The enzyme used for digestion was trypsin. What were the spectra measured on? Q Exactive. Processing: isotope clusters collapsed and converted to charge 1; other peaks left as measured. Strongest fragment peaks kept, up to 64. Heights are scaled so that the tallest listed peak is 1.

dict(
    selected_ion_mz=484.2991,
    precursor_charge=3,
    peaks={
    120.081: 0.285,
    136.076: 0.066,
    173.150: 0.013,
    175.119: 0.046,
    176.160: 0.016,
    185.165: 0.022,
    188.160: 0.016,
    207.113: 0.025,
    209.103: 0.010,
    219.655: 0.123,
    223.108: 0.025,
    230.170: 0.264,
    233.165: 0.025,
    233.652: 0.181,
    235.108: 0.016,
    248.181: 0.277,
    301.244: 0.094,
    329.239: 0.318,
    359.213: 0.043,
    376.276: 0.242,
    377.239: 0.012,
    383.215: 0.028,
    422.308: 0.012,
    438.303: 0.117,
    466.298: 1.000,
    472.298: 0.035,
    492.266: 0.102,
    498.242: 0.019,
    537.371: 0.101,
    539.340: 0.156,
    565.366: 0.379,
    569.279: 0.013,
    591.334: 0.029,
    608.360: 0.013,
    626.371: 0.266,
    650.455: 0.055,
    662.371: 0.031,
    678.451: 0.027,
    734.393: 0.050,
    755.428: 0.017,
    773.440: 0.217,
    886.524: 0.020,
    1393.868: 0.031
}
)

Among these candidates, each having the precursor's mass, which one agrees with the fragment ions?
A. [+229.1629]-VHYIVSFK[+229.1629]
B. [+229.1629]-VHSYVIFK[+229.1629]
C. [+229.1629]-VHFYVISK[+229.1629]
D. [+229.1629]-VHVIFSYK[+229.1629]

Answer: D

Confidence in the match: 99%
Explained peaks: imm. F (120.081), imm. Y (136.076), internal-FS-CO (207.113), intact tag (230.170), b2++ (233.652), internal-FS (235.108), a1 (301.244), b1 (329.239), y1 (376.276), a2 (438.303), b2 (466.298), a3 (537.371), y2 (539.340), b3 (565.366), y3-H2O (608.360), y3 (626.371), a4 (650.455), b4 (678.451), y4-H2O (755.428), y4 (773.440), y5 (886.524)